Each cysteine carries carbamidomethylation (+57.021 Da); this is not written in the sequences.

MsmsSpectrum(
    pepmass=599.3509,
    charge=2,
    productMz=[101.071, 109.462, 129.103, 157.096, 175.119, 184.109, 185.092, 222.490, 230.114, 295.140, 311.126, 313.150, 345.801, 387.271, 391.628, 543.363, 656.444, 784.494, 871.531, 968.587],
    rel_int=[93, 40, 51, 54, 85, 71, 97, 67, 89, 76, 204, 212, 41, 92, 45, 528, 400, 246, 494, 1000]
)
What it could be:
1) GATPSQIGVVLR | 0.99
Modified residues: none
Calculated mass: 1196.6877 Da
Error: -0.4 ppm
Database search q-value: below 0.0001
Fragment matches:
m/z 968.587: y9
m/z 543.363: y5
m/z 871.531: y8
m/z 656.444: y6
m/z 784.494: y7
m/z 313.150: internal-PSQ
m/z 185.092: internal-PS
m/z 101.071: a2
m/z 387.271: y3
m/z 230.114: b3
m/z 175.119: y1
m/z 295.140: internal-PSQ-18
m/z 157.096: internal-GV
m/z 129.103: internal-GV-28

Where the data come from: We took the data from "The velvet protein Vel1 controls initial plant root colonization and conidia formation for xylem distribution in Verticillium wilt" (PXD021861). Organism: Verticillium dahliae JR2. The sample: strain: JR2; material: mycelium; medium: potato dextrose medium; time: 72 h growth; extract: GFP-Trap affinity pull-down. Digestion protease: trypsin. Instrument of acquisition: Q Exactive HF. Where isotope peaks gave a fragment's charge, it was converted to its singly charged m/z.